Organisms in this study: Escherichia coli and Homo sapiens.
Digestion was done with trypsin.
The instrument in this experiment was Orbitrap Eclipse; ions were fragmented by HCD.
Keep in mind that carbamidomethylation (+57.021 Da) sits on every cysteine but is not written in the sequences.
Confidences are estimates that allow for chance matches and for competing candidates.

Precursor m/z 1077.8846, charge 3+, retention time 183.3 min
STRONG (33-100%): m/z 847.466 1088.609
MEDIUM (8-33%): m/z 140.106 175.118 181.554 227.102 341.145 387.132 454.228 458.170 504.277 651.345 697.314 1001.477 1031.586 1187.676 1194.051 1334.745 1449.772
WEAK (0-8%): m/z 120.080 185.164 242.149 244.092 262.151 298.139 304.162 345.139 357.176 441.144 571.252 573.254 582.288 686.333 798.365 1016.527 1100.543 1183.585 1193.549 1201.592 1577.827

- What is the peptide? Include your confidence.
  IVSGEAESVEVTPENLQDFVGK(prop)PVFTVER, 90%

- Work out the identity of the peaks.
  175.12 [y1] | 304.16 [y2] | 504.28 [y4] | 651.35 [y5] | 847.47 [y7] | 1031.59 [y8] | 1088.61 [y9] | 1187.68 [y10] | 1334.75 [y11] | 1449.77 [y12] | 1577.83 [y13] | 686.33 [b7] | 1001.48 [b10] | 1100.54 [b11] | 1201.59 [b12] | 1183.59 [b12-H2O] | 185.16 [a2] | 227.10 [int PE] | 242.15 [int LQ] | 244.09 [int EN] | 341.15 [int PEN] | 345.14 [int SGEA] | 357.18 [int ENL] | 454.23 [int PENL] | 582.29 [int PENLQ] | 697.31 [int PENLQD] | 120.08 [F immonium]

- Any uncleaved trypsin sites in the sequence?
  No, none.